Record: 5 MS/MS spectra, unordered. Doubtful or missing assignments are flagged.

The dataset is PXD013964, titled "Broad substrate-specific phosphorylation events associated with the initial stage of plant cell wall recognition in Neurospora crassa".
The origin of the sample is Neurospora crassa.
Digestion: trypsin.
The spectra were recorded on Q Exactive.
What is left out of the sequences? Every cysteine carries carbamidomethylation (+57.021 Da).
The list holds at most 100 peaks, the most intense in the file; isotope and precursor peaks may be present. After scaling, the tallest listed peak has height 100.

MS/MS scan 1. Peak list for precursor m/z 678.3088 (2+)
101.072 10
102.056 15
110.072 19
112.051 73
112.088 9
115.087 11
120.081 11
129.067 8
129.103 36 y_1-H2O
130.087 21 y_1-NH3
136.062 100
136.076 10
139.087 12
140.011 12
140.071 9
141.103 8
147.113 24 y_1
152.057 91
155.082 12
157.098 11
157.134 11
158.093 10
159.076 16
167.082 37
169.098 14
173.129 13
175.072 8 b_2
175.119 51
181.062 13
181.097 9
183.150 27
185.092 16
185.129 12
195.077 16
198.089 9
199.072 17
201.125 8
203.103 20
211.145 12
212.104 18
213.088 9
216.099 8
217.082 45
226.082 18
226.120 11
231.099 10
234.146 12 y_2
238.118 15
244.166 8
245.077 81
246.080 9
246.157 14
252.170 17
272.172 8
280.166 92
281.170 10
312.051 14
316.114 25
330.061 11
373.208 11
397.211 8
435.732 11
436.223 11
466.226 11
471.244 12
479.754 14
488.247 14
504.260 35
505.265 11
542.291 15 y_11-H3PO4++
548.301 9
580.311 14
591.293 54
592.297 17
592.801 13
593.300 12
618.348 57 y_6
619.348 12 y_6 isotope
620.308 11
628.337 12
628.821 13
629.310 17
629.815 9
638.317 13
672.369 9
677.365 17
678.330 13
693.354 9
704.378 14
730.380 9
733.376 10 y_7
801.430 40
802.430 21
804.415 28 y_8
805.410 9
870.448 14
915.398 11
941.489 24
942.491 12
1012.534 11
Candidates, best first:
1. SSS(ph)PLADPSSLSK (prob. 0.90)
Species: Neurospora crassa | Measured neutral mass: 1354.603 Da | Order not fixed by the main ion series: S3-L5, P8-L11

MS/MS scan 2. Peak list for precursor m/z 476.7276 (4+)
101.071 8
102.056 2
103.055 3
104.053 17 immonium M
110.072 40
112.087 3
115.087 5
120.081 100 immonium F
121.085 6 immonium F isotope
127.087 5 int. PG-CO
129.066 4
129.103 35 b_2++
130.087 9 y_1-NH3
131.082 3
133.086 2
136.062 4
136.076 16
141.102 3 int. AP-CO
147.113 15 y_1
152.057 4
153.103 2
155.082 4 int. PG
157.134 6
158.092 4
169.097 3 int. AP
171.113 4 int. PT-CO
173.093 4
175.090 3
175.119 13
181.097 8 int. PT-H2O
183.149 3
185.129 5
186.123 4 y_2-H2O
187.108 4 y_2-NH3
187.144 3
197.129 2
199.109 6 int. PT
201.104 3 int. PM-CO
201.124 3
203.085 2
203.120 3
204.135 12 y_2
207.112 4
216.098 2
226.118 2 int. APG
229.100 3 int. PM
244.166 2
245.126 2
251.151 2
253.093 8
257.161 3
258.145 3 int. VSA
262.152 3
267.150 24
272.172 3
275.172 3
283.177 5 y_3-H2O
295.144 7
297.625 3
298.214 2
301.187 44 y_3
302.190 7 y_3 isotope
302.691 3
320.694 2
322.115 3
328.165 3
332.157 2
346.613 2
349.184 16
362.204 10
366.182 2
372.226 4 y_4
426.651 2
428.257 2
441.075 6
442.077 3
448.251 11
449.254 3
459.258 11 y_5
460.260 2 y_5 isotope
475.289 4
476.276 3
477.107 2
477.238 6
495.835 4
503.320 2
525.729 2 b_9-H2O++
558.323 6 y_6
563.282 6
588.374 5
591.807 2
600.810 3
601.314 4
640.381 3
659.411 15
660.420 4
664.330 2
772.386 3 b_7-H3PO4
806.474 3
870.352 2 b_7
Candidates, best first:
1. KKSS(ph)PMMPTFMVSAPGK (prob. 0.65)
2. KKS(ph)SPMMPTFMVSAPGK (prob. 0.20)
3. KKSSPMMPT(ph)FMVSAPGK (prob. 0.10)
Same sequence; the site is what is uncertain.
Species: Neurospora crassa | Measured neutral mass: 1902.881 Da

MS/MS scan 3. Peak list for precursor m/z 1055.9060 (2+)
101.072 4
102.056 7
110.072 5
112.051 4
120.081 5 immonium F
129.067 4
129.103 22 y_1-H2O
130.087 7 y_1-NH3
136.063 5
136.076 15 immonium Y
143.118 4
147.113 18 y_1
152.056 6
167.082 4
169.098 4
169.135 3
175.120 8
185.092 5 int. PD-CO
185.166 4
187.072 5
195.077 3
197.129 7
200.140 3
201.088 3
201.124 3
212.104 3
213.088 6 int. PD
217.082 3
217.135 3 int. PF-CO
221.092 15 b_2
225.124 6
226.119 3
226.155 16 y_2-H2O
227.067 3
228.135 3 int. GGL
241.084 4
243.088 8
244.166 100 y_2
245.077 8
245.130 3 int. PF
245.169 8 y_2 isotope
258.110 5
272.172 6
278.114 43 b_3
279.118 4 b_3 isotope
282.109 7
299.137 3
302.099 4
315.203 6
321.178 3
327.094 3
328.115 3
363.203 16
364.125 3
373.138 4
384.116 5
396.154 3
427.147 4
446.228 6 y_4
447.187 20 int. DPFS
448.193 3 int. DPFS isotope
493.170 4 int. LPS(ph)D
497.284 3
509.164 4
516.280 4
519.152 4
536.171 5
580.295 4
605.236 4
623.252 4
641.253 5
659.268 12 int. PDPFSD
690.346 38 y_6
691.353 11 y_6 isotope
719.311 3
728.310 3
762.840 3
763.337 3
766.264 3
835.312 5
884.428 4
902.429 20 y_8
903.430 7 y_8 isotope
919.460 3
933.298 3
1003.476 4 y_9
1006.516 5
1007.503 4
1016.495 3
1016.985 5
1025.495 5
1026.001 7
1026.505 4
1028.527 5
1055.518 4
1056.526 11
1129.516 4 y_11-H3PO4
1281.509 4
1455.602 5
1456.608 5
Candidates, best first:
1. YGGLPS(ph)DNGS(ph)TPDPFSDPK (prob. 0.85)
2. YGGLPS(ph)DNGST(ph)PDPFSDPK (prob. 0.15)
Same sequence; the site is what is uncertain.
Species: Neurospora crassa | Measured neutral mass: 2109.797 Da | Order not fixed by the main ion series: Y1-G2, L4-S10, P12-D13, P14-F15, S16-D17

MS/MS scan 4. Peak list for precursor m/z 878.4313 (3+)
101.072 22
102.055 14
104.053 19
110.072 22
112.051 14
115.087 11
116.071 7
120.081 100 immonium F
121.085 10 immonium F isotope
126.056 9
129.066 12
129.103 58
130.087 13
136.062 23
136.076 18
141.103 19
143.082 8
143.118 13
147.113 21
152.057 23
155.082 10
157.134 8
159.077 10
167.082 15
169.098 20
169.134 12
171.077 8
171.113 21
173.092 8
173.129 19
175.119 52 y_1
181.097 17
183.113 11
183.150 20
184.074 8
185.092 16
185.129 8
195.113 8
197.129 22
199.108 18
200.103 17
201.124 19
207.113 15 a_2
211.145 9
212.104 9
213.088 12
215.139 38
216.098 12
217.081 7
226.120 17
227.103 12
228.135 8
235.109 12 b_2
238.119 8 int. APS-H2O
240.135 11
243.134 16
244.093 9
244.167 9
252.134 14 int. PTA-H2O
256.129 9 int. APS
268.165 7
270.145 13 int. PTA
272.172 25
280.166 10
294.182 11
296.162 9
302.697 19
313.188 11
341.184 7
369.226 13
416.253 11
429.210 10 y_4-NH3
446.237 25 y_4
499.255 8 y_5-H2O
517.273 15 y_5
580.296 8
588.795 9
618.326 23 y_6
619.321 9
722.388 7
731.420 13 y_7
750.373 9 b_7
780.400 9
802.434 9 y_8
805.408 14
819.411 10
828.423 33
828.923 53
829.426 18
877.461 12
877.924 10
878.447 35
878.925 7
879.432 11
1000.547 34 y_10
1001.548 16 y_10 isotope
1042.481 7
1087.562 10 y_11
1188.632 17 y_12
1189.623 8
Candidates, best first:
1. FSIDTSVSAVTS(ph)AVTSPTALTAPSSR (prob. 0.30)
2. FSIDTSVS(ph)AVTSAVTSPTALTAPSSR (prob. 0.25)
3. FSIDTSVSAVT(ph)SAVTSPTALTAPSSR (prob. 0.15)
4. FSIDTS(ph)VSAVTSAVTSPTALTAPSSR (prob. 0.05)
Same sequence; the site is what is uncertain.
Measured neutral mass: 2632.272 Da

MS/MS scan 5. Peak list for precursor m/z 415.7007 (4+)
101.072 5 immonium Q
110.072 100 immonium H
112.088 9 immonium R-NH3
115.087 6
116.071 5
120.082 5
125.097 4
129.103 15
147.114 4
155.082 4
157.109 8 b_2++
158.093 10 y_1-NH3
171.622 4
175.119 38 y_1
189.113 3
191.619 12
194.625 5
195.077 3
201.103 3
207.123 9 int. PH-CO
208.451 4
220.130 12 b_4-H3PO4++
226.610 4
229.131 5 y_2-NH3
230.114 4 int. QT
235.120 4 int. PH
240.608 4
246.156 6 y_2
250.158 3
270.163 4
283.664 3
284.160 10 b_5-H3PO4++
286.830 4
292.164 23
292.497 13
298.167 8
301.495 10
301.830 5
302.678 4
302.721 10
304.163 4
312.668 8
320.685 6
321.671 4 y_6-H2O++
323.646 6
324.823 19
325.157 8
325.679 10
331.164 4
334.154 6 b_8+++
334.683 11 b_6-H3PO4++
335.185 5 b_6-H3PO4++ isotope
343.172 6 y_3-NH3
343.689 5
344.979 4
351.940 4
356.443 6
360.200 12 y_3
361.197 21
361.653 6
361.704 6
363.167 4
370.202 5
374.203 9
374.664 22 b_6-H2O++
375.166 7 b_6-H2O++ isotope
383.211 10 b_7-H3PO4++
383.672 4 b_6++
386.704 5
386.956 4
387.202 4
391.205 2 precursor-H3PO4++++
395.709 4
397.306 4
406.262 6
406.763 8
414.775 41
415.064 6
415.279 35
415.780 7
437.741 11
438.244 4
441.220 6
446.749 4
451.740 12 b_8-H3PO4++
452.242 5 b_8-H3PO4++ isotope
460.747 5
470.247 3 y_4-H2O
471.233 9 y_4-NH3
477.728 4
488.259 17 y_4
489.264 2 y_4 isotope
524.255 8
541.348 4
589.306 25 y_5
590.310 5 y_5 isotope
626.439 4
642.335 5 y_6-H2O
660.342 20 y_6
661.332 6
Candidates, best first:
1. RRGS(ph)QTPHATQNAR (prob. 0.95)
Species: Neurospora crassa | Measured neutral mass: 1658.774 Da | Order not fixed by the main ion series: G3-T6, P7-H8